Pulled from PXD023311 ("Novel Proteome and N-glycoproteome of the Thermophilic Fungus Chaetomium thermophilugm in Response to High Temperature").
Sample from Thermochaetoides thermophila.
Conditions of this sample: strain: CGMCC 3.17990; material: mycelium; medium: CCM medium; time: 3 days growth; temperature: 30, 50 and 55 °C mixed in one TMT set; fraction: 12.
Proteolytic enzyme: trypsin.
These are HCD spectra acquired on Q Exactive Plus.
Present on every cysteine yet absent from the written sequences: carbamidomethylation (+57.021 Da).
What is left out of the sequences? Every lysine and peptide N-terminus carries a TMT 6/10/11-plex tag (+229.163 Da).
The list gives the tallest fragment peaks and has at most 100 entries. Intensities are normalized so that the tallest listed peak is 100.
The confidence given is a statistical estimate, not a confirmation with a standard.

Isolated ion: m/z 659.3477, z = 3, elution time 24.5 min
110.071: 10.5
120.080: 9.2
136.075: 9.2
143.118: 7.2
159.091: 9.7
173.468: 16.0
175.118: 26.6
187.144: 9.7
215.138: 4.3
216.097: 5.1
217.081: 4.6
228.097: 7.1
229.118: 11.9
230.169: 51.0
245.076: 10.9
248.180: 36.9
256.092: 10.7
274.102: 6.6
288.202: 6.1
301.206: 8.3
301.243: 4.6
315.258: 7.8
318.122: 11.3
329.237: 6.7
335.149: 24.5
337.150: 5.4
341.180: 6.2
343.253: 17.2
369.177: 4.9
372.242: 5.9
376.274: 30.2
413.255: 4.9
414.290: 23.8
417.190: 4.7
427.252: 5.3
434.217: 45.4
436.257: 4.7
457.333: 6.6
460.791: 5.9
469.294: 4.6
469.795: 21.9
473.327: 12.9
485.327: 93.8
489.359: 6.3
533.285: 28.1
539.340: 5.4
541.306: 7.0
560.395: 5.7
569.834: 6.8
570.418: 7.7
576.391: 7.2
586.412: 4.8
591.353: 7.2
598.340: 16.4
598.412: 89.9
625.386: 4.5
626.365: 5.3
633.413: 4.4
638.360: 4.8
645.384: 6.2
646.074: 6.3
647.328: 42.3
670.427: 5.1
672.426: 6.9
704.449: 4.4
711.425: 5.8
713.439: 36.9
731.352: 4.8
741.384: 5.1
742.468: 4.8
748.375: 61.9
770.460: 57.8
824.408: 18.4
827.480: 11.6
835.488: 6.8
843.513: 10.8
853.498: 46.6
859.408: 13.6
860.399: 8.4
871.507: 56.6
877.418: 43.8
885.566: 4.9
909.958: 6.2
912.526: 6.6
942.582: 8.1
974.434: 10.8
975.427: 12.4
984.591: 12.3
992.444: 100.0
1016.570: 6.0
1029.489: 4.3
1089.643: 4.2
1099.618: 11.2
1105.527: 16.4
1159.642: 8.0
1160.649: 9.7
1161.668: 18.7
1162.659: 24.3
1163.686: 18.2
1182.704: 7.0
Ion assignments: 175.118: y1 +R, 335.149: y2 +C, 434.217: y3 +V, 533.285: y4 +V, 647.328: y5 +N, 748.375: y6 +T, 877.418: y7 +E, 992.444: y8 +D, 1105.527: y9 +L, 343.253: b1 +I, 414.290: b2 +A, 485.327: b3 +A, 598.412: b4 +L, 713.439: b5 +N[Deamidated], 770.460: b6 +G, 871.507: b7 +T, 984.591: b8 +L, 1099.618: b9 +D, 318.122: y2-NH3, 417.190: y3-NH3, 731.352: y6-NH3, 859.408: y7-H2O, 860.399: y7-NH3, 974.434: y8-H2O, 975.427: y8-NH3, 853.498: b7-H2O, 315.258: a1, 457.333: a3, 570.418: a4, 742.468: a6, 843.513: a7, 187.144: internal TL-CO, 215.138: internal TL, 216.097: internal TN, 217.081: internal DE-CO, 229.118: internal LN[Deamidated], 245.076: internal DE, 256.092: internal N[Deamidated]GT-H2O, 274.102: internal N[Deamidated]GT, 230.169: whole tag
Peptide: IAALN[Deamidated]GTLDETNVVCR - 99%
Molecular formula: C80[13C]4H143N22[15N]O29S | Precursor error: -1.7 ppm | Share of listed intensity explained: 66% | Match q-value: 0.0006 | Protein: Mitochondrial inner membrane protease ATP23 (CTHT_0022430, G0S437) | Taxon: Chaetomium thermophilum | Stretches of unproven order: none